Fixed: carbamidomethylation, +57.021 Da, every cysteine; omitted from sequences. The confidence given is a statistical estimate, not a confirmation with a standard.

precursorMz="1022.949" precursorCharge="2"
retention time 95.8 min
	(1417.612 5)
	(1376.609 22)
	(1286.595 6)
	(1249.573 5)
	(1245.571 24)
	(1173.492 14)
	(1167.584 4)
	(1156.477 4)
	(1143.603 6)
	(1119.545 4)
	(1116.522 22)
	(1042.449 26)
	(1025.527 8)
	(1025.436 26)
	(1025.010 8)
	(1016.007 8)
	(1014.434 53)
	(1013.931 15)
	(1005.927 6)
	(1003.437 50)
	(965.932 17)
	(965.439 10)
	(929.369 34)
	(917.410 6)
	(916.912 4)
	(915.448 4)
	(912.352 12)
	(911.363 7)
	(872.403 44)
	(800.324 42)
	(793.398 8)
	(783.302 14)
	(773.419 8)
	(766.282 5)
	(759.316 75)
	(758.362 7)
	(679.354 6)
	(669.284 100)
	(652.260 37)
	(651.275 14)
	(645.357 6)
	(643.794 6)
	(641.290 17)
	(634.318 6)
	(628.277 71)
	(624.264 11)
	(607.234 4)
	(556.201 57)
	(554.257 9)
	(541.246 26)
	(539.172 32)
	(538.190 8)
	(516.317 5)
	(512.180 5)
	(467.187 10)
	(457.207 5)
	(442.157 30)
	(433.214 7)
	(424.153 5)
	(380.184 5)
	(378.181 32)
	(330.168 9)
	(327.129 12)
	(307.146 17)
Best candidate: DPNDNLMELMIMSYACK
Confidence: confident, 99%
Lower-ranked matches: none
Elemental formula: C85H137N21O29S4
Monoisotopic mass: 2043.8774 Da
Intensity explained: 85%
Backbone bonds with an ion: 15 of 16
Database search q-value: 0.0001
Measured neutral mass: 2043.883 Da
Peak labels: 307.146: y2; 327.129: b3; 378.181: y3; 442.157: b4; 457.207: internal-NDNL; 538.190: b5-H2O; 539.172: b5-NH3; 541.246: y4; 554.257: internal-PNDNL; 556.201: b5; 628.277: y5; 641.290: a6; 651.275: b6-H2O; 652.260: b6-NH3; 669.284: b6; 759.316: y6; 783.302: b7-NH3; 800.324: b7; 872.403: y7; 911.363: b8-H2O; 912.352: b8-NH3; 916.912: y15^2+; 917.410: y15^2+ isotope; 929.369: b8; 965.439: y16^2+; 965.932: y16^2+ isotope; 1003.437: y8; 1013.931: precursor-H2O^2+; 1014.434: precursor-NH3^2+; 1025.436: b9-NH3; 1042.449: b9; 1116.522: y9; 1156.477: b10-NH3; 1173.492: b10; 1245.571: y10; 1376.609: y11; 1417.612: b12

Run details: Sample source (organism): Adineta vaga. The sample: material: whole animal soluble protein extract. Protein cleavage by trypsin. Measured on timsTOF Pro.